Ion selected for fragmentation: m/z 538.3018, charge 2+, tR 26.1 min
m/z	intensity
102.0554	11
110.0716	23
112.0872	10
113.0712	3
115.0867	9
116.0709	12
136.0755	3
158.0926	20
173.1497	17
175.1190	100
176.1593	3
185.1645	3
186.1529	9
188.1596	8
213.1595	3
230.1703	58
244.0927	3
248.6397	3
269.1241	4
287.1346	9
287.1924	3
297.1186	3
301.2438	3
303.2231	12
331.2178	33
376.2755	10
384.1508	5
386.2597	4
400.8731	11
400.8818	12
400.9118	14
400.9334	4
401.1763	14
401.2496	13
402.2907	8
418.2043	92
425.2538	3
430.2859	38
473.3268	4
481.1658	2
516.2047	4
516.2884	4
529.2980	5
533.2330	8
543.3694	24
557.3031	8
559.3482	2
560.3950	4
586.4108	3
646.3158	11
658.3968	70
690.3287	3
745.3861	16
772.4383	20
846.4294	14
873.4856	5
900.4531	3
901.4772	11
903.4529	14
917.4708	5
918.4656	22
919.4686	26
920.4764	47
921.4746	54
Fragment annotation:
- 175.1190: y1
- 418.2043: y3
- 658.3968: b4
- 230.1703: tag ion
- 430.2859: b2
- 331.2178: b1
- 543.3694: b3
- 158.0926: y1-NH3
- 772.4383: b5
- 745.3861: y6
- 401.1763: y3-NH3
- 303.2231: a1
- 646.3158: y5
- 102.0554: imm. E
- 901.4772: b6
- 112.0872: imm. R-NH3
- 287.1346: y2-NH3
- 402.2907: a2
- 533.2330: y4
- 529.2980: precursor-H2O++
- 873.4856: a6
- 516.2047: y4-NH3
- 244.0927: int. NE
- 213.1595: int. VL
- 185.1645: int. VL-CO
Putative peptide: [TMT6plex]-TVLDNER
Confidence: secure
Competing matches: none
Mods: a TMT 6/10/11-plex tag on the N-terminus
Formula: C42[13C]4H79N12[15N]O16
Precursor mass error: +1.7 ppm
Share of listed intensity explained: 60%
Bonds covered: 6 of 6
Source protein: ATP-binding cassette, subfamily A (ABC1), member 8a (Abca8a, D3ZCF8)
Observed mass: 1074.589 Da
Order taken from the database: none

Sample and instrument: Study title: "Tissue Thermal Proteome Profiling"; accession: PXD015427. The sample was obtained from Rattus norvegicus. Proteolytic enzyme: trypsin. Instrument and fragmentation method: Q Exactive, HCD.